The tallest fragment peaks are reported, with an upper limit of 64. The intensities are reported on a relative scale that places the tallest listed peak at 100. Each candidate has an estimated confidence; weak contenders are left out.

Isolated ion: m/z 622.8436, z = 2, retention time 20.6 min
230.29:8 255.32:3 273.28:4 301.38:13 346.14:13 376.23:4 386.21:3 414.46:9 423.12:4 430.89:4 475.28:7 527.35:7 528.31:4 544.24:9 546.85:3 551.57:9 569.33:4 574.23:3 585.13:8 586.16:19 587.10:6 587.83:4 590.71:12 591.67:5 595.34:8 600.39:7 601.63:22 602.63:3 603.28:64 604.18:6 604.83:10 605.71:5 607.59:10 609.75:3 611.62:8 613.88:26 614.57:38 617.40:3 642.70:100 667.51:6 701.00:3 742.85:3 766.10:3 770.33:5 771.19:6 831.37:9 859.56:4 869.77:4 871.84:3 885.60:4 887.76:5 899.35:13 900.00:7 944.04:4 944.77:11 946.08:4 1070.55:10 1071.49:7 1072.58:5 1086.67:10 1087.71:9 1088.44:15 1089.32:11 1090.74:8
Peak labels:
- 346.14: y_3 +GNR
- 475.28: y_4 +E
- 603.28: y_5 +Q
- 831.37: y_7 +LD
- 301.38: b_1 +[+229.1629]-A
- 414.46: b_2 +L
- 527.35: b_3 +L
- 642.70: b_4 +D
- 770.33: b_5 +Q
- 899.35: b_6 +E
- 1070.55: b_8 +GN
- 586.16: y_5-17
- 273.28: a_1
- 386.21: a_2
- 613.88: precursor-18^2+
- 587.10: y_5-17 iso1
- 604.18: y_5 iso1
- 1071.49: b_8 iso1
Shortlist:
  [+229.1629]-ALLDQEGNR (secure, 99%)
Calculated monoisotopic mass: 1243.6724 Da
Precursor error: +0.2 ppm
Cleavages seen: 7 of 8
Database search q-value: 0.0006
Neutral mass: 1243.673 Da
Order not shown by the fragments: G7-N8

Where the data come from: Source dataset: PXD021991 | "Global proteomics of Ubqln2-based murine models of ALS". Organisms in this study: Homo sapiens and Mus musculus. Conditions of this sample: material: hippocampus; tmt channels: Ubqln2 knockout and wild type littermates mixed; method: TMT10-plex SPS-MS3, Orbitrap Fusion; fraction: 2. The proteins were cleaved with trypsin. Dissociation method: CID. Fragment tolerance: 0.5 m/z.